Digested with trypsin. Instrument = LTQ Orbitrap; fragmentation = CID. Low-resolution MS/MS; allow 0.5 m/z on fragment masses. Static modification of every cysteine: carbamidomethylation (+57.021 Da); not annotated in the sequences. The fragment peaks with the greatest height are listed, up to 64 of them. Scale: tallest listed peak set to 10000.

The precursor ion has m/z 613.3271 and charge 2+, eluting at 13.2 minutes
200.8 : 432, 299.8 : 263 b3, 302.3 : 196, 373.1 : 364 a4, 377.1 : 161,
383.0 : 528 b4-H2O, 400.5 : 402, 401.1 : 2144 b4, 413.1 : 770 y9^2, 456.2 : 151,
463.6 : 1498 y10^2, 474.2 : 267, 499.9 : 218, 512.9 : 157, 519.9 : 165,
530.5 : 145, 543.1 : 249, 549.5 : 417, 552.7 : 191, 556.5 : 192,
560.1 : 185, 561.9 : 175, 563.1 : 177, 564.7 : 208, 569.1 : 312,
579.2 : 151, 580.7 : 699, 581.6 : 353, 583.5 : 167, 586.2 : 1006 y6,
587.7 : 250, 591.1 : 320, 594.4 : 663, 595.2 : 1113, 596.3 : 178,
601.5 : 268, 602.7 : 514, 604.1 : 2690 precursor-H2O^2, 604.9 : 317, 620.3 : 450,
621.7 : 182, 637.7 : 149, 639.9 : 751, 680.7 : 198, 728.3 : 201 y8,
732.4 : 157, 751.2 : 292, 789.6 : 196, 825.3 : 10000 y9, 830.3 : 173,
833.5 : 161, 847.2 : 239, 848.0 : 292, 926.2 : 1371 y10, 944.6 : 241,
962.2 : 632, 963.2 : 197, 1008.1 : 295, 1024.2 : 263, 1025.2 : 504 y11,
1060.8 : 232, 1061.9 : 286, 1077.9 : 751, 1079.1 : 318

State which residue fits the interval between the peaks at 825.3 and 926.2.
Subtraction gives 100.9, which matches the residue mass of threonine (T) (101.0).

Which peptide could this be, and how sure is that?
1. AEVTPAAPAAEAK	very strong, 99%

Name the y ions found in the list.
y6, y8, y9, y10 and y11.

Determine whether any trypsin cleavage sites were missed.
No missed cleavages.

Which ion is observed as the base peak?
The m/z 825.3 peak is y9, meaning the last 9 residues (PAAPAAEAK), charge 1+.

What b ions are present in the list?
b3 and b4.